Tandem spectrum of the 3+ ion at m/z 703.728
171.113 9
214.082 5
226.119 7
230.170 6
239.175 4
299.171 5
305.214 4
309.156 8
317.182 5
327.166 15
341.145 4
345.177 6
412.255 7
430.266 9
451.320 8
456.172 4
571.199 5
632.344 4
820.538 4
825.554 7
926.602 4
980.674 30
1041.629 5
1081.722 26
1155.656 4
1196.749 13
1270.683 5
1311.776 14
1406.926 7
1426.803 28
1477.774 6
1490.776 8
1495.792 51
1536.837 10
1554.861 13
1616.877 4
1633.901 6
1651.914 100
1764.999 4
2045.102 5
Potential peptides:
- LGSSLPQDDDTPK[TMTpro]K[TMTpro] [99%]
Elemental formula: C79[13C]14H155N19[15N]4O31
Calculated monoisotopic mass: 2108.1610 Da
Explained intensity: 67%
Cleavages seen: 10 of 13
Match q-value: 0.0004
Protein match: Transforming, acidic coiled-coil containing protein 2 (Tacc2, A0A0G2K598)
Residues: 2457-2470
Taxon: Rattus norvegicus
Precursor neutral mass: 2108.162 Da
Peak assignments: [(171.11, "b2"), (226.12, "internal PQ"), (305.21, "intact tag"), (317.18, "a4"), (327.17, "b4-H2O"), (341.15, "internal PQD"), (345.18, "b4"), (451.32, "y1"), (456.17, "internal PQDD"), (571.20, "internal PQDDD"), (980.67, "y3"), (1081.72, "y4"), (1196.75, "y5"), (1311.78, "y6"), (1426.80, "y7"), (1536.84, "y8-H2O"), (1554.86, "y8"), (1633.90, "y9-H2O"), (1651.91, "y9"), (1765.00, "y10")]

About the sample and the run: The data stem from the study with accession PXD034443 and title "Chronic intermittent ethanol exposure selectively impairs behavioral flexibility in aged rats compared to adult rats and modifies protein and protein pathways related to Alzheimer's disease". Sample source (organism): Rattus norvegicus. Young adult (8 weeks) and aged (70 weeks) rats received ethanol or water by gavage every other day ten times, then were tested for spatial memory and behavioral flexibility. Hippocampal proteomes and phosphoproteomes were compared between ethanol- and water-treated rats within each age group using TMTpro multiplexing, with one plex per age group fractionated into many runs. Recorded for this sample: material: hippocampus; time: young adult (8 weeks old at start); tmt mix: ethanol gavage and water gavage rats; fraction: 19. Digestion: trypsin. Data were collected on Q Exactive HF.